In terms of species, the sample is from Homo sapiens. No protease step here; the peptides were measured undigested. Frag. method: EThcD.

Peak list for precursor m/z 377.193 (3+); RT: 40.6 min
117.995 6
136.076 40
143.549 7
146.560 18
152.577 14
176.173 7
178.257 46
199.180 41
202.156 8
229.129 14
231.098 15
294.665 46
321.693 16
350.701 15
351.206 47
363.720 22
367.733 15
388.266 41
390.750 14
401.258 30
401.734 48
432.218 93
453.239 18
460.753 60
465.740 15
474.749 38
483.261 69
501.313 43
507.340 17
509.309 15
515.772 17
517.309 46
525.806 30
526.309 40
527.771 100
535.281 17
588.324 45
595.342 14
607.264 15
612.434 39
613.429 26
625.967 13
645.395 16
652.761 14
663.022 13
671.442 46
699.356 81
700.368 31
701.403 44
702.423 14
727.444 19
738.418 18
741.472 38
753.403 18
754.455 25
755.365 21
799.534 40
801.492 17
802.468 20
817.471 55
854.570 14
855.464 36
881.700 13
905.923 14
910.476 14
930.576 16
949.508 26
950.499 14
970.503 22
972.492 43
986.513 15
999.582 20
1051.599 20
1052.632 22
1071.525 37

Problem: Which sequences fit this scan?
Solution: EERRITYY
Probability: 0.99
Also possible: -

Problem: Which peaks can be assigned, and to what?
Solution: 136.076 = imm(Y), 231.098 = a2, 294.665 = c4²⁺, 351.206 = c5²⁺, 401.734 = c6²⁺, 432.218 = c3, 465.740 = b7-H2O²⁺, 474.749 = b7²⁺, 483.261 = c7²⁺, 588.324 = c4, 699.356 = z5, 700.368 = z5+H, 701.403 = c5, 802.468 = c6, 855.464 = z6

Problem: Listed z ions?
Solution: z5 and z6.

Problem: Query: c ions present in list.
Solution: c3, c4, c5, c6 and c7.

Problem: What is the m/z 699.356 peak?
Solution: The peak at m/z 699.356 belongs to z5, i.e. the last 5 residues (RITYY), charge 1+.

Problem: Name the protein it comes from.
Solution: Eukaryotic translation initiation factor 3 subunit A (EIF3A, Q14152), residues 800 to 807.